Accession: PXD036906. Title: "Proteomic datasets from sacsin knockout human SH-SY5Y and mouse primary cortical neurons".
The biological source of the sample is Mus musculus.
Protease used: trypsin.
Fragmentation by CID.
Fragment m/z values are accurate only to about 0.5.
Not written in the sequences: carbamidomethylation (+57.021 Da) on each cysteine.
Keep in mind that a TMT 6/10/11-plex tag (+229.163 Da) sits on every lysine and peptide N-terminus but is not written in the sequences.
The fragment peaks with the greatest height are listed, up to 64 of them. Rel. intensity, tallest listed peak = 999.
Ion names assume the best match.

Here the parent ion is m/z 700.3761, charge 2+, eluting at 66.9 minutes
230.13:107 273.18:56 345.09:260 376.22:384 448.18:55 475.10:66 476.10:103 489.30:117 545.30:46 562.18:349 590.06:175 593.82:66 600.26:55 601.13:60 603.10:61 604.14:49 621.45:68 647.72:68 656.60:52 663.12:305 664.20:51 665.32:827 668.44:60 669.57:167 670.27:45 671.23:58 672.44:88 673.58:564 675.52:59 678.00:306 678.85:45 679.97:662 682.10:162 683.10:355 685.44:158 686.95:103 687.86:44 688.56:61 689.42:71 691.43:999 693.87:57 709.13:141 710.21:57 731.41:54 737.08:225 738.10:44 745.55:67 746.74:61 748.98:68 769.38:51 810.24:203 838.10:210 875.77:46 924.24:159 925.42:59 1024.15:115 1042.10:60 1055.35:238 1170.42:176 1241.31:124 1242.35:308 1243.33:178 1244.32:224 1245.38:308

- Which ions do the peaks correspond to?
  376.22 y1 +K
663.12 y3 +TW
810.24 y4 +F
924.24 y5 +N
1055.35 y6 +M
345.09 b1 +D
476.10 b2 +M
590.06 b3 +N
737.08 b4 +F
838.10 b5 +T
1024.15 b6 +W
448.18 a2
709.13 a4
562.18 y2 or a3
691.43 precursor-H2O^2+
664.20 y3 iso1
738.10 b4 iso1
925.42 y5 iso1

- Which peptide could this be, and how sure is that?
  DMNFTWK (very strong)

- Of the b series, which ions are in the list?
  b1, b2, b3, b4, b5 and b6.

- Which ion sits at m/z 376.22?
  The peak at m/z 376.22 is assigned to y1, which represents the last residue (K), charge 1+.

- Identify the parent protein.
  Transmembrane protein 181A (Tmem181a, A0A338P7C9), residues 200 to 206; the same sequence is also encoded elsewhere (other genes: 2).